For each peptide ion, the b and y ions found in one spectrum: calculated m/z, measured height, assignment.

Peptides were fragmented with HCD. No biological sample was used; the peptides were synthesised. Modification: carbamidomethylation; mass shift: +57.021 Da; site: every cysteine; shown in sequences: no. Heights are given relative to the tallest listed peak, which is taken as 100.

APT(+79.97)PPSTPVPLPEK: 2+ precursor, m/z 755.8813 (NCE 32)
147.113 = 24 y1, 169.097 = 20 b2
276.155 = 7 y2, 350.111 = 46 b3
373.208 = 100 y3, 486.292 = 4 y4
532.803 = 7 y10²⁺, 581.329 = 99 y11²⁺
583.345 = 43 y5, 720.363 = 7 y13²⁺
779.466 = 32 y7, 880.514 = 8 y8
928.418 = 13 b9, 967.546 = 17 y9
1064.599 = 52 y10, 1138.554 = 9 b11
1161.651 = 65 y11

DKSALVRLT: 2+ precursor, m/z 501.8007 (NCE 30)
120.066 = 7 y1, 233.150 = 1 y2
244.129 = 29 b2, 331.161 = 10 b3
385.730 = 4 b7²⁺, 389.251 = 7 y3
402.198 = 4 b4, 442.272 = 4 b8²⁺
444.287 = 16 y8²⁺, 488.319 = 16 y4
515.282 = 3 b5, 601.403 = 19 y5
614.351 = 1 b6, 672.440 = 33 y6
759.472 = 100 y7, 770.452 = 2 b7

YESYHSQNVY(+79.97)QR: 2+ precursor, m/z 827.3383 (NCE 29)
175.119 = 12 y1, 293.113 = 19 b2
303.178 = 8 y2, 380.145 = 18 b3
546.207 = 30 y3, 556.238 = 63 y8²⁺
637.769 = 26 y9²⁺, 645.276 = 12 y4
680.267 = 34 b5, 681.285 = 88 y10²⁺
745.807 = 10 y11²⁺, 759.319 = 26 y5
767.299 = 12 b6, 887.377 = 7 y6
895.358 = 9 b7, 974.409 = 100 y7
1009.401 = 6 b8, 1108.469 = 11 b9
1111.468 = 37 y8, 1274.531 = 2 y9
1351.499 = 5 b10, 1361.563 = 9 y10
1479.558 = 5 b11

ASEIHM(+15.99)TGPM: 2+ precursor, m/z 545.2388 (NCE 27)
150.058 = 3 y1, 159.076 = 15 b2
247.111 = 100 y2, 288.119 = 8 b3
304.133 = 21 y3, 393.676 = 1 b7²⁺
401.203 = 2 b4, 405.180 = 3 y4
422.187 = 11 b8²⁺, 466.204 = 5 y8²⁺
470.713 = 14 b9²⁺, 509.720 = 8 y9²⁺
538.262 = 8 b5, 552.216 = 4 y5
685.297 = 14 b6, 689.275 = 14 y6
786.345 = 18 b7, 802.359 = 14 y7
843.367 = 82 b8, 931.401 = 19 y8
1018.433 = 6 y9